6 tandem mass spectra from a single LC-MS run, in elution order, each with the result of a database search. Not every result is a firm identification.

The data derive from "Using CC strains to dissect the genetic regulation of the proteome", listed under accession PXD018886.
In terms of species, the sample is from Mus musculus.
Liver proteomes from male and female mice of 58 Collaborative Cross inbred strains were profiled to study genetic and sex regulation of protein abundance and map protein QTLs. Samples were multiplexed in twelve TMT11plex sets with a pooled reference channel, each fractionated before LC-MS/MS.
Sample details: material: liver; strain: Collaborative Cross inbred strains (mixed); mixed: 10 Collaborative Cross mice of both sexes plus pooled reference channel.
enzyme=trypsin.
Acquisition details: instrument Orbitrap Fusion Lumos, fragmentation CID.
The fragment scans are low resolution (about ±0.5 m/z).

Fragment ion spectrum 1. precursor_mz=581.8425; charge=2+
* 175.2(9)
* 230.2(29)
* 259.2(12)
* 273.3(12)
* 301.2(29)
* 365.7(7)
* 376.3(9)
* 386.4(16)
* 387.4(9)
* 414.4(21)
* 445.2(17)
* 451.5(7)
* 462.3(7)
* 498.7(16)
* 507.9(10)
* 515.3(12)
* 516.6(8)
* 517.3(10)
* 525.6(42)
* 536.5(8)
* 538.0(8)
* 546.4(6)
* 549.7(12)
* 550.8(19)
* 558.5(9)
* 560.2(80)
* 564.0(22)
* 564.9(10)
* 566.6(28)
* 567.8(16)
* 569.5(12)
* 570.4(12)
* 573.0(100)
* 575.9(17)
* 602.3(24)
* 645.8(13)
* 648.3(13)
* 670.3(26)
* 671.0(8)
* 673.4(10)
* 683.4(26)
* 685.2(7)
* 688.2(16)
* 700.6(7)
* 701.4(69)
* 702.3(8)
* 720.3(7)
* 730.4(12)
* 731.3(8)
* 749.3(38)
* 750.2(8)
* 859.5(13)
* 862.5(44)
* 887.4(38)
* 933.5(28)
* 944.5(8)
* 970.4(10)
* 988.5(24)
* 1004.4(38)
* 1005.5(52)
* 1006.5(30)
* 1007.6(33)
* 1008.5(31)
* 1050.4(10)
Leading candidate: [TMT6plex]-AITSVWTR
Chance of being right: 98%
Fragment matches:
- 175.2: y1
- 273.3: a1
- 301.2: b1
- 386.4: a2
- 414.4: b2
- 445.2: y3-NH3
- 462.3: y3
- 515.3: b3
- 573.0: parent-H2O^2+
- 602.3: b4
- 648.3: y5
- 673.4: a5
- 683.4: b5-H2O
- 701.4: b5
- 702.3: b5 isotope
- 749.3: y6
- 750.2: y6 isotope
- 859.5: a6
- 862.5: y7
- 887.4: b6
- 988.5: b7

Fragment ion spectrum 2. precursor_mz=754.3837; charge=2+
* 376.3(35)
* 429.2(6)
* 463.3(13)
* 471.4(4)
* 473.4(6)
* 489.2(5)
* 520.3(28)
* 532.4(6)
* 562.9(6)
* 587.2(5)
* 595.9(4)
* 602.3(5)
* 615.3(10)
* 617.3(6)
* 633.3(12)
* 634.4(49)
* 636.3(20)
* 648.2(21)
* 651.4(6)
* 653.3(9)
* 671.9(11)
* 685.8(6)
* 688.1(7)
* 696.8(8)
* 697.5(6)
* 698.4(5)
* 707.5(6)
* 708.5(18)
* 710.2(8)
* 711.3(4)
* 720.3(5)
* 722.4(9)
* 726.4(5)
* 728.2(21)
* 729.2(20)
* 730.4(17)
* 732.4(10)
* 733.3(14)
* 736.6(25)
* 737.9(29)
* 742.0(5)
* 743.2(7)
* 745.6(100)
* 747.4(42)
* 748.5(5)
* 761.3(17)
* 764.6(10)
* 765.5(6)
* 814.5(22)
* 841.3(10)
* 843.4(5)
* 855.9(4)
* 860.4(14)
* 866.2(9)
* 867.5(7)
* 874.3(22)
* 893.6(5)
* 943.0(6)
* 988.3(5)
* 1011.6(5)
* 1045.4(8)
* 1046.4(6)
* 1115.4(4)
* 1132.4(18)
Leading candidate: unknown

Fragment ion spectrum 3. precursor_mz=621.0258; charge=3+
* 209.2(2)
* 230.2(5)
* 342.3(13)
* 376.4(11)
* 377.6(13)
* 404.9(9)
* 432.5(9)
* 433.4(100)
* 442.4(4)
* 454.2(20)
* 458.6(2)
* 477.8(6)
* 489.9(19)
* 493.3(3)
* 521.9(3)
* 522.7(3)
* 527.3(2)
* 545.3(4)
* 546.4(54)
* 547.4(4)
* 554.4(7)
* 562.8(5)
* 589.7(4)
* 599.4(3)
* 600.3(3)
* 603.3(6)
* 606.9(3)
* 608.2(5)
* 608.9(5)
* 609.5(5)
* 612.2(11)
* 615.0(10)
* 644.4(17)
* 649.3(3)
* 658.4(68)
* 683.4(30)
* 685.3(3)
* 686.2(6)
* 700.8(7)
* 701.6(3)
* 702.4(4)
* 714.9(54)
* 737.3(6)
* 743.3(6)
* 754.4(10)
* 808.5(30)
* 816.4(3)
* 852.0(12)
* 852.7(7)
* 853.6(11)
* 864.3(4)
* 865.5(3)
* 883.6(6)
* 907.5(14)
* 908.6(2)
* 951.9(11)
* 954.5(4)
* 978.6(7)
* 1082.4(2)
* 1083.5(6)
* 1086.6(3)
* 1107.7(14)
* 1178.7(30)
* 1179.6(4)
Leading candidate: [TMT6plex]-ELQHALSVYTGGK[TMT6plex]
Chance of being right: 65%
Alternatives: anything else - 35%
Fragment matches:
- 376.4: y1
- 404.9: b5^2+
- 433.4: y2
- 714.9: b11^2+
- 754.4: y5
- 808.5: b5
- 853.6: y6
- 1107.7: b8

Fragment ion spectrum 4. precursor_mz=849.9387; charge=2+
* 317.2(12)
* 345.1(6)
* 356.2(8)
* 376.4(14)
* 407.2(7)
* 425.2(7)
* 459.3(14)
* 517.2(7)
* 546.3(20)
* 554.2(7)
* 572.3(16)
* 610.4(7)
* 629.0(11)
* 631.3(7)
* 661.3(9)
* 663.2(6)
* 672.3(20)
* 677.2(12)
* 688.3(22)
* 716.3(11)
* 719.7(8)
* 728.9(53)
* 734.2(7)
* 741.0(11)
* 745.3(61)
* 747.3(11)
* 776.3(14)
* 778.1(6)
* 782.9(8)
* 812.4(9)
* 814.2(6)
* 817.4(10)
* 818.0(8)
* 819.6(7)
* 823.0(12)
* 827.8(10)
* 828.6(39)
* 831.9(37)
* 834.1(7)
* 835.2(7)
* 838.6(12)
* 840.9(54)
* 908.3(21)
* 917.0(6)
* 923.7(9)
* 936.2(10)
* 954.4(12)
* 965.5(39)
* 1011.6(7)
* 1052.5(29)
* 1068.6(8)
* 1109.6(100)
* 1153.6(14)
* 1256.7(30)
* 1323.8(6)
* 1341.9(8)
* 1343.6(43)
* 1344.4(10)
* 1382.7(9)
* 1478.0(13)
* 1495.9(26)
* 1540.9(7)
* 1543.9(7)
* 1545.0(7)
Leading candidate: unidentified

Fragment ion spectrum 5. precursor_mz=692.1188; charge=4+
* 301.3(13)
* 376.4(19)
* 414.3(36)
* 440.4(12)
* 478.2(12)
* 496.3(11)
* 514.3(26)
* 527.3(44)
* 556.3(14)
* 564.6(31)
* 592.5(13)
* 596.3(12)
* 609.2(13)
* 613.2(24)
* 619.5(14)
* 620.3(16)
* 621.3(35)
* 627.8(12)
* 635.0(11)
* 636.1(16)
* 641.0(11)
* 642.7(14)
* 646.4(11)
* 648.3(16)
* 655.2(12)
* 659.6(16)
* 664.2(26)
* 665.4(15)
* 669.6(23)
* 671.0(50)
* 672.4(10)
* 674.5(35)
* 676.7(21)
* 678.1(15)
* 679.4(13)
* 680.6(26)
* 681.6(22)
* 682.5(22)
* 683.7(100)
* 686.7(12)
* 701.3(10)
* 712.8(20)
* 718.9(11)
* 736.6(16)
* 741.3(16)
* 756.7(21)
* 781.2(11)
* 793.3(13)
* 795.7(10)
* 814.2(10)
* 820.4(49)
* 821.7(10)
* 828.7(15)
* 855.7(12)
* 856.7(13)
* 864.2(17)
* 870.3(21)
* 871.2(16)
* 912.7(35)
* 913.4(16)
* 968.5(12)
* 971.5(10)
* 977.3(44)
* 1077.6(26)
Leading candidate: no confident match

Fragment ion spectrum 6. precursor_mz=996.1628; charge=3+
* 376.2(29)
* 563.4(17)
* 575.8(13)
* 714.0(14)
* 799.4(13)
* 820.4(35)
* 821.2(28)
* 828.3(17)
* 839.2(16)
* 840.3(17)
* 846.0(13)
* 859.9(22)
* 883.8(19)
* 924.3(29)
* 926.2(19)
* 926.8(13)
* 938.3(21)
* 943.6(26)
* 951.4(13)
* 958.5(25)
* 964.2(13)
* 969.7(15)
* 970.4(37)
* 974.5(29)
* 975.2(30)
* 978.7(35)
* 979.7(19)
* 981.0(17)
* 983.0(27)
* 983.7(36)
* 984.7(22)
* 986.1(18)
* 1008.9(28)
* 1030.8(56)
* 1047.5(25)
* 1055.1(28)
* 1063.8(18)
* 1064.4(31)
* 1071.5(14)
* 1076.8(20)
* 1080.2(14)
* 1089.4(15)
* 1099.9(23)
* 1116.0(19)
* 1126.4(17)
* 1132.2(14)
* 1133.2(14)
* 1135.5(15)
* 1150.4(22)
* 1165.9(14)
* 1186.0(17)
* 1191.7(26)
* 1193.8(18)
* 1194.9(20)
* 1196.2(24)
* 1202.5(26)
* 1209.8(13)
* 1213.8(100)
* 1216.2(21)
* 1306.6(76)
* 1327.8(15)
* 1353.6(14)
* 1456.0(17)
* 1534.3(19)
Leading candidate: [TMT6plex]-YPTETGSNAYLNVDYVMNYWK[TMT6plex]
Chance of being right: 80%
Alternatives: anything else - 20%
Fragment matches:
- 376.2: y1
- 563.4: a3
- 714.0: b11^2+
- 820.4: b13^2+
- 970.4: y5
- 1008.9: b16^2+
- 1055.1: y15^2+
- 1150.4: b9
- 1306.6: b20^2+